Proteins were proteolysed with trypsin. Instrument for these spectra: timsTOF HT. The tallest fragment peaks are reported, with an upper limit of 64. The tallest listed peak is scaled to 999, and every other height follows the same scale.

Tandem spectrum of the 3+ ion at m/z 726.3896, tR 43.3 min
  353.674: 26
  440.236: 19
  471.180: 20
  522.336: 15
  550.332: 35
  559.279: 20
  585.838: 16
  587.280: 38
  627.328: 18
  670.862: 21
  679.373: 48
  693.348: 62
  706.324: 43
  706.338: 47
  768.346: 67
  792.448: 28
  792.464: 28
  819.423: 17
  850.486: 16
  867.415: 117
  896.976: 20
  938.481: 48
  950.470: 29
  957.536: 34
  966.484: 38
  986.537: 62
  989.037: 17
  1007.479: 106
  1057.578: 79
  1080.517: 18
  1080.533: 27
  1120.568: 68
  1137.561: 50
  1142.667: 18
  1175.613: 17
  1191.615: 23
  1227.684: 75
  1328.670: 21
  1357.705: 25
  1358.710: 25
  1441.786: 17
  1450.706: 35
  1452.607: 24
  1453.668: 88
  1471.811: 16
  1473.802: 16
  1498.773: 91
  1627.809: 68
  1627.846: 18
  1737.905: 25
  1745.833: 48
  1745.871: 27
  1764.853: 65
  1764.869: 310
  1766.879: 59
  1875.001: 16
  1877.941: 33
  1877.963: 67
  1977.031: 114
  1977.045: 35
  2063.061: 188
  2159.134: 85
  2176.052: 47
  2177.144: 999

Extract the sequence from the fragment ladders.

Neutral precursor mass: 2176.147 Da, from m/z 726.3896 at charge 3+.

y series, C-terminal residue first, counted from water plus a proton (19.018):
y 440.236: +421.218 = an open gap
y 706.338: +266.102 = a gap that fits E + H (order open)
y 819.423: +113.085 = L/I
y 950.470: +131.047 = M
y 1007.479: +57.009 = G
y 1120.568: +113.089 = L/I
y 1191.615: +71.047 = A
y 1328.670: +137.055 = H
y 1498.773: +170.103 = a gap that fits A + V, or G + L/I (order open)
y 1627.809: +129.036 = E
y 1764.869: +137.060 = H
y 1877.963: +113.094 = L/I
y 1977.031: +99.068 = V
End of the y ladder to MH+: 200.12 = a gap that fits L/I + S, or T + V (order open)

b ions read from the N-terminal end; the starting point is a proton (1.007):
b 550.332: +549.325 = an open gap
b 679.373: +129.041 = E
b 792.464: +113.091 = L/I
b 986.537: +194.073 = a gap that fits G + H (order open)
b 1057.578: +71.041 = A
b 1227.684: +170.106 = a gap that fits A + V, or G + L/I (order open)
b 1358.710: +131.026 = M
b 1471.811: +113.101 = L/I
b 1737.905: +266.094 = a gap that fits E + H (order open)
Last b ion to MH+ minus water: 421.24 = an open gap

From b 792.464, y 1328.670 and the neutral mass: 57.03 = G

Result: <200.12>VLHELGHALGML<266.094><421.218>, incomplete where a mass is shown. Any L could be I.

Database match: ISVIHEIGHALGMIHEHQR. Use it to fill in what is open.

Gap 200.12 -> IS (200.116)
Gap 266.094 -> HE (266.102)
Gap 421.218 -> HQR (421.219)
Whole peptide: calculated 2176.132 Da, measured 2176.147.

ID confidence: very strong, 99%
Fragment ions: 353.674 -> y5++, 440.236 -> y3, 550.332 -> b5, 585.838 -> b11++, 670.862 -> b13-H2O++, 679.373 -> b6, 693.348 -> y12++, 706.338 -> y5, 792.464 -> b7, 819.423 -> y6, 950.470 -> y7, 986.537 -> b9, 1007.479 -> y8, 1057.578 -> b10, 1120.568 -> y9, 1191.615 -> y10, 1227.684 -> b12, 1328.670 -> y11, 1358.710 -> b13, 1471.811 -> b14, 1498.773 -> y13, 1627.809 -> y14, 1737.905 -> b16, 1764.869 -> y15, 1875.001 -> b17, 1877.963 -> y16, 1977.031 -> y17, 2177.144 -> p
Looks chimeric with: ASSAGNVVFNNSMR, charge 2, m/z 727.35; its peaks: 587.280 -> b7, 768.346 -> y6, 867.415 -> y7, 966.484 -> y8, 1080.533 -> y9